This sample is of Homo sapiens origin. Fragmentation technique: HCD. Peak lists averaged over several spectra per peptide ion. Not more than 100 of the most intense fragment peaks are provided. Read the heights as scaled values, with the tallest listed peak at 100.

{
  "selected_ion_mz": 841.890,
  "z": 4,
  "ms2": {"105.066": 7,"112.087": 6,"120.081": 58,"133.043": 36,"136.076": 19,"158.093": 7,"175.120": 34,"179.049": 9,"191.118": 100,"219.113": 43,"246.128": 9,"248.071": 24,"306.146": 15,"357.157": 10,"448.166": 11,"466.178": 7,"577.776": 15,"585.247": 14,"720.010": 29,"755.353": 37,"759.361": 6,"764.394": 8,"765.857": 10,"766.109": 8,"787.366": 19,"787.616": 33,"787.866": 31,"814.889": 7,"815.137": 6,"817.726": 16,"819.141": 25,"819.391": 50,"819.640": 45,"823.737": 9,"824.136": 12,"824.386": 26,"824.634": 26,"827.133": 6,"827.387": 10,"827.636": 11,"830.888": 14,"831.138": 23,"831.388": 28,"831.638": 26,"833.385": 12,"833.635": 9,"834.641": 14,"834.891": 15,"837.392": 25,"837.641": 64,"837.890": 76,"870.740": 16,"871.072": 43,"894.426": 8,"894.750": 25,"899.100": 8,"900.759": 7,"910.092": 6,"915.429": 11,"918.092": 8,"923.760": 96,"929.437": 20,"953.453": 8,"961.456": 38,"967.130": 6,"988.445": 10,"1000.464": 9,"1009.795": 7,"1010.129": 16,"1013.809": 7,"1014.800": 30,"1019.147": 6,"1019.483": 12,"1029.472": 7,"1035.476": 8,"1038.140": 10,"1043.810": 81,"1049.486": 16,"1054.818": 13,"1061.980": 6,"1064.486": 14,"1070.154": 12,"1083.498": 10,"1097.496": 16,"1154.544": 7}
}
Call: AFSC(+57.02)ISAC(+57.02)GPRPGRC(+57.02)C(+57.02)ITAAPYRGISC(+57.02)YR (fairly high, 90%)
Formula: C140H222N46O41S5; Monoisotopic mass: 3363.5304 Da; Share of listed intensity explained: 52%; Cleavages seen: 14 of 28; Order taken from the database: S6-R11, P12-R14, I17-A19, P21-R23, G24-I25, S26-C27
Annotated peaks:
m/z 191.12: a2
m/z 837.89: p-NH3++++ isotope
m/z 837.64: p-NH3++++
m/z 120.08: immonium F
m/z 871.07: b23+++ isotope
m/z 219.11: b2
m/z 755.35: y6
m/z 133.04: immonium C(cam)
m/z 175.12: y1
m/z 787.62: y27++++ isotope
m/z 787.87: y27++++ 2nd isotope
m/z 720.01: y18+++
m/z 824.63: y28++++ 2nd isotope
m/z 824.39: y28++++ isotope
m/z 837.39: p-H2O++++
m/z 929.44: y24+++
m/z 136.08: immonium Y
m/z 787.37: y27++++
m/z 1049.49: y27+++
m/z 870.74: b23+++
m/z 1010.13: b27+++ isotope
m/z 1097.50: b20++
m/z 306.15: b3
m/z 577.78: y9-NH3++
m/z 585.25: y4
m/z 824.14: y28++++
m/z 448.17: b4-H2O
m/z 894.43: y7-NH3
m/z 764.39: y13++
m/z 1009.80: b27+++
m/z 466.18: b4
m/z 158.09: y1-NH3
m/z 1154.54: y9-NH3
m/z 967.13: y25+++
m/z 112.09: immonium R-NH3
m/z 759.36: b14++
m/z 1061.98: b19++